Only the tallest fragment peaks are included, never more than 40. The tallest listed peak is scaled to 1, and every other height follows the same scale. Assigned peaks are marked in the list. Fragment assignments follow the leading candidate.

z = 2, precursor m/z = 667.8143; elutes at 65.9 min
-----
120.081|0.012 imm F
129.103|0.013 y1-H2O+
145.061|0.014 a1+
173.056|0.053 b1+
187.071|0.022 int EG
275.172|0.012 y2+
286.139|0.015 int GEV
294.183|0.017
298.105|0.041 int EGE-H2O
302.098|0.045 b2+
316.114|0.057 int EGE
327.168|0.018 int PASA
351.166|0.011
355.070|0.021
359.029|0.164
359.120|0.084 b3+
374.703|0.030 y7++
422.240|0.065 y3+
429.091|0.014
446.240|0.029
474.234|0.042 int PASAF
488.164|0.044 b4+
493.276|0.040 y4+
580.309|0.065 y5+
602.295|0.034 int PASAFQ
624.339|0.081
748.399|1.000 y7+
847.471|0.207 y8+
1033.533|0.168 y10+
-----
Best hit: (carb)-EEGEVPASAFQK, fairly confident, 90%
PTMs: carbamylation on the N-terminus
Chemical formula: C57H87N15O22
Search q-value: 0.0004
Taxon: Homo sapiens
Order taken from the database: P6-A7, Q11-K12

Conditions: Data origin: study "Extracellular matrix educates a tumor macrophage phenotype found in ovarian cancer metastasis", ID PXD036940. Organism: Homo sapiens. Conditions of this sample: clinical group: ovarian cancer metastasis; extract: ECM enrichment, urea solubilization, trypsin digest. Proteolytic enzyme: trypsin. Instrument used: Q Exactive.